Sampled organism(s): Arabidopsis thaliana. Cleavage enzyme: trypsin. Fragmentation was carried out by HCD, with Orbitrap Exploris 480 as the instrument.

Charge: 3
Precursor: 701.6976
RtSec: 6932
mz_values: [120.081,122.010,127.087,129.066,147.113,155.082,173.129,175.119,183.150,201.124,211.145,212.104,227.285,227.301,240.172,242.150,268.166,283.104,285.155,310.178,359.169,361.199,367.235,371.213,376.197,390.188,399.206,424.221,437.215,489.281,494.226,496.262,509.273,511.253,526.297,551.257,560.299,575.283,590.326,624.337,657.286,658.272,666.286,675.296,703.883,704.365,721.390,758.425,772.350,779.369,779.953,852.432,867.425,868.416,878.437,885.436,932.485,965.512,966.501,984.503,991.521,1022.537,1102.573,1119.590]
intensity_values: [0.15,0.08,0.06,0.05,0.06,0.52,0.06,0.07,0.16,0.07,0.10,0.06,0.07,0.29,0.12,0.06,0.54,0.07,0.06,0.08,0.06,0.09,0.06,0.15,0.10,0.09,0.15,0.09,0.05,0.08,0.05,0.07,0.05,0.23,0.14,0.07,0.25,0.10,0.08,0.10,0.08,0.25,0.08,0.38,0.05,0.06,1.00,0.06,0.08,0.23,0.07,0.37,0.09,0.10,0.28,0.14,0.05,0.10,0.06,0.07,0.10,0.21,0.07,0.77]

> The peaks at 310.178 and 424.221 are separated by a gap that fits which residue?
Spacing 114.043 -> asparagine (N), residue mass 114.043.

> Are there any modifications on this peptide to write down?
Yes, the peptide is modified: methylthio (MMTS) blocking on C6.

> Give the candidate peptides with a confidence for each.
* QIGINC[Methylthio]PIVPGIMPISNYK (0.99)

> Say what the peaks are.
internal-PG-CO (127.087), y1 (147.113), internal-PG (155.082), internal-IS-CO (173.129), internal-PI-CO (183.150), internal-IS (201.124), internal-PI (211.145), b2 (242.150), internal-PGI (268.166), internal-GIN (285.155), y2 (310.178), y6^2 (361.199), internal-IVPG (367.235), internal-PGIM (399.206), y3 (424.221), y4-NH3 (494.226), internal-PGIMP (496.262), b5-NH3 (509.273), y4 (511.253), b5 (526.297), y10^2 (560.299), internal-PISNY (575.283), y5 (624.337), b6-H2O (657.286), b6-NH3 (658.272), b6 (675.296), y6-NH3 (704.365), y6 (721.390), b7 (772.350), y7 (852.432), b8-H2O (867.425), b8-NH3 (868.416), b8 (885.436), y8 (965.512), b9-H2O (966.501), b9 (984.503), y9 (1022.537), y10-NH3 (1102.573), y10 (1119.590)